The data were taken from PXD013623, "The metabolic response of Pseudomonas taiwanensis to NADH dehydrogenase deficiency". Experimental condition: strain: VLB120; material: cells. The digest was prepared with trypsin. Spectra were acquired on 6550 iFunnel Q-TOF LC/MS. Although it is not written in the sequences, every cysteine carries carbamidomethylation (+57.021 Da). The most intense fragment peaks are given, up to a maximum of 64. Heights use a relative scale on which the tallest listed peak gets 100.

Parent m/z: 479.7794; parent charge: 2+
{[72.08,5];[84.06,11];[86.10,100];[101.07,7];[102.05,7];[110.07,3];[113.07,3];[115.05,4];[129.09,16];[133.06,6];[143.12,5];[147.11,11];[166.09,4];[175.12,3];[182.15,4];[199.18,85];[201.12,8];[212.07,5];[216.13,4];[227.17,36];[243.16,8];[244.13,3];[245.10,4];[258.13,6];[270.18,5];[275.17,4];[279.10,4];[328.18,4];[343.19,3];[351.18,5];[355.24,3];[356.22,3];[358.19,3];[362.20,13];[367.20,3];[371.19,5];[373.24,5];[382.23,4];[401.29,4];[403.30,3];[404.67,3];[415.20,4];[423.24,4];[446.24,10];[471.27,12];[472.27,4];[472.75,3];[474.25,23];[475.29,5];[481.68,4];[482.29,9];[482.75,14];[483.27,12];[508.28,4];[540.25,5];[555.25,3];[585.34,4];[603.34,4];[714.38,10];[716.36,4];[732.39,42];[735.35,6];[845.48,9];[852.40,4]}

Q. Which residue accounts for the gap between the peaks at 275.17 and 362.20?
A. gap=87.03; residue=serine (S); residue mass=87.03

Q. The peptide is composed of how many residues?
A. Length: 8 residues.

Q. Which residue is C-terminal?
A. It is lysine (K).

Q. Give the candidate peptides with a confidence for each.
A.
1) LLEQLSQK (confidence 99%)

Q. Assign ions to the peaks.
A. 86.10 imm L/I; 101.07 imm Q; 102.05 imm E; 147.11 y1; 199.18 a2; 201.12 int. LS; 227.17 b2; 275.17 y2; 356.22 b3; 358.19 y6-NH3++; 362.20 y3; 371.19 int. LEQ; 423.24 y7++; 471.27 p-NH3++; 475.29 y4; 585.34 y5-H2O; 603.34 y5; 714.38 y6-H2O; 732.39 y6; 845.48 y7

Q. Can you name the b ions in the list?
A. b2 and b3.